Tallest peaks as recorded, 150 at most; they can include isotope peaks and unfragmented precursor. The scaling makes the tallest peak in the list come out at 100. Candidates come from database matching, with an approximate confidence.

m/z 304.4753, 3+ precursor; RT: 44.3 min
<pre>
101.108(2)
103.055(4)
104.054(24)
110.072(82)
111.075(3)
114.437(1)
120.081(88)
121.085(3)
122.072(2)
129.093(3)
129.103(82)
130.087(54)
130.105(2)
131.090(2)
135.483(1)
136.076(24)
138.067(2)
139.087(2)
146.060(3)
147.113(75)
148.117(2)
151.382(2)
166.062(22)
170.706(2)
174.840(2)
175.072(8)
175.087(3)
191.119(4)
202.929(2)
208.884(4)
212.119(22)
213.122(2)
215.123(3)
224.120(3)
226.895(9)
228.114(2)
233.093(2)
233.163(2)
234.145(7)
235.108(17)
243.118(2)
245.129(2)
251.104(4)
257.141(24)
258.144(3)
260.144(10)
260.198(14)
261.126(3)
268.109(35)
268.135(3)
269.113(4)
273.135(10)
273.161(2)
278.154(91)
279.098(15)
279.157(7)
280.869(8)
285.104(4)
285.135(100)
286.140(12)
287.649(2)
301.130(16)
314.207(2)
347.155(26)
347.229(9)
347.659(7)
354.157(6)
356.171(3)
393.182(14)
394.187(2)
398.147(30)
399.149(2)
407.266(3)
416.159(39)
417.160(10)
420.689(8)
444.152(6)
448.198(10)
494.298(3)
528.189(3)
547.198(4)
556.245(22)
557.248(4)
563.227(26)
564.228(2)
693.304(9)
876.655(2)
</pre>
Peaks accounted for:
101.108 → imm. K
104.054 → imm. M
110.072 → imm. H
111.075 → imm. H isotope
120.081 → imm. F
121.085 → imm. F isotope
129.103 → y1-H2O
130.087 → y1-NH3
130.105 → y1-H2O isotope
131.090 → y1-NH3 isotope
136.076 → imm. Y
147.113 → y1
148.117 → y1 isotope
191.119 → a2
251.104 → internal YD-CO
257.141 → internal FH-CO
258.144 → internal FH-CO isotope
260.144 → y2-H2O
261.126 → y2-NH3
273.135 → internal HY-CO
278.154 → y2
279.098 → internal YD
279.157 → y2 isotope
285.135 → internal FH
286.140 → internal FH isotope
301.130 → internal HY
347.155 → y5++
347.659 → y5++ isotope
356.171 → b3
393.182 → y3
394.187 → y3 isotope
416.159 → internal HYD
417.160 → internal HYD isotope
420.689 → y6++
448.198 → internal FHY
547.198 → internal HYDM
556.245 → y4
557.248 → y4 isotope
563.227 → internal FHYD
564.228 → internal FHYD isotope
693.304 → y5
Peptide candidates: {"AFHYDMK": "secure"}
Precursor error: +3.7 ppm
Protein match: Pantetheinase (VNN1, O95497)
Species: Homo sapiens
Neutral mass: 910.404 Da

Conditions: Source species: Homo sapiens. Sample conditions: method: Q Exactive, LC-MS/MS. The sample was digested using trypsin. Ions fragmented via HCD.